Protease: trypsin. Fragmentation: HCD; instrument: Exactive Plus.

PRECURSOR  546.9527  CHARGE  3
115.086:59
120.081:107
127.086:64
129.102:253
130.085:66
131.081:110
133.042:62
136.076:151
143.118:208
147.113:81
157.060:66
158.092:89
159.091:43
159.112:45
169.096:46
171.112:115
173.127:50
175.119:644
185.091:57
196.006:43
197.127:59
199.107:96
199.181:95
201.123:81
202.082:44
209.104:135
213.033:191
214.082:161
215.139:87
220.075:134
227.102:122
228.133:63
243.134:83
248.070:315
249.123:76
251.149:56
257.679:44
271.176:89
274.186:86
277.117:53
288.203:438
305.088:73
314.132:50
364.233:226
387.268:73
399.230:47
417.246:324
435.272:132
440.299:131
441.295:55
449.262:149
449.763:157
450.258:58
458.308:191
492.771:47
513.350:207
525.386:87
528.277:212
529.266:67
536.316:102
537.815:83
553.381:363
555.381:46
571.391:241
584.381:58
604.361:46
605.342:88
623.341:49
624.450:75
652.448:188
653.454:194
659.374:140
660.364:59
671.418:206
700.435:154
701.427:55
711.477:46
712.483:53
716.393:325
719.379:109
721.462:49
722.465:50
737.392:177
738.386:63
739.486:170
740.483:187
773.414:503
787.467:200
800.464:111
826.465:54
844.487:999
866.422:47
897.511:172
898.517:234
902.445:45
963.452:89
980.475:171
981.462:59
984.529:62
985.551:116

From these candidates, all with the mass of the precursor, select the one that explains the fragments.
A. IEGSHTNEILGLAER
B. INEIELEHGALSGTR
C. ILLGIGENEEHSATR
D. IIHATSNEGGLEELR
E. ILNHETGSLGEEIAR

The answer is D, IIHATSNEGGLEELR. Per candidate, the matched b and y ions number 3 for A, 2 for B, 1 for C, 14 for D and 1 for E.

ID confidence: high, 99%
Ions assigned:
m/z 158.092: y(1)-NH3+
m/z 175.119: y(1)+
m/z 199.181: a(2)+
m/z 228.133: int(GGL)
m/z 271.176: y(2)-NH3+
m/z 288.203: y(2)+
m/z 364.233: b(3)+
m/z 399.230: y(3)-H2O+
m/z 417.246: y(3)+
m/z 435.272: b(4)+
m/z 528.277: y(4)-H2O+
m/z 529.266: y(4)-NH3+
m/z 536.316: b(5)+
m/z 605.342: b(6)-H2O+
m/z 623.341: b(6)+
m/z 659.374: y(5)+
m/z 716.393: y(6)+
m/z 719.379: b(7)-H2O+
m/z 737.392: b(7)+
m/z 773.414: y(7)+
m/z 866.422: b(8)+
m/z 902.445: y(8)+
m/z 963.452: b(10)-NH3+
m/z 980.475: b(10)+
Apparently also in the isolation window: RIVAIVSPESAPIKR, charge 3, m/z 546.00; its peaks: b(4)+ 440.299, y(4)+ 513.350, b(5)+ 553.381, b(6)+ 652.448, y(6)+ 671.418, b(7)+ 739.486, y(7)+ 800.464, y(8)+ 897.511